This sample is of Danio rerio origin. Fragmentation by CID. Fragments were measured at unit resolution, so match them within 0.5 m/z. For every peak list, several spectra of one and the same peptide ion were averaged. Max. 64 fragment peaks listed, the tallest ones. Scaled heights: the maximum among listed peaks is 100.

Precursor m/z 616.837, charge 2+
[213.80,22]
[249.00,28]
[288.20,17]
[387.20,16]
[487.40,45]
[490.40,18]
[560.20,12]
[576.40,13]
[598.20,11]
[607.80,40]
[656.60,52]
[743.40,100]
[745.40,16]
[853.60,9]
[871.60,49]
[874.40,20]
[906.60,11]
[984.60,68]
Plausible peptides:
  TM(ox)LQSPATVLR - secure
Backbone bonds with an ion: 7 of 10 | From protein: Desmoplakin-A (dspa, A0A8M2BID5) | Residues: 1021-1031 | Protein's organism: Danio rerio | Order not shown by the fragments: T1-M2, P6-A7, L10-R11
Matched peaks: 743.40: y7; 984.60: y9; 656.60: y6; 871.60: y8; 607.80: parent-H2O(2+); 249.00: b2; 490.40: b4; 288.20: y2; 745.40: b7; 387.20: y3; 560.20: b5-NH3; 853.60: y8-H2O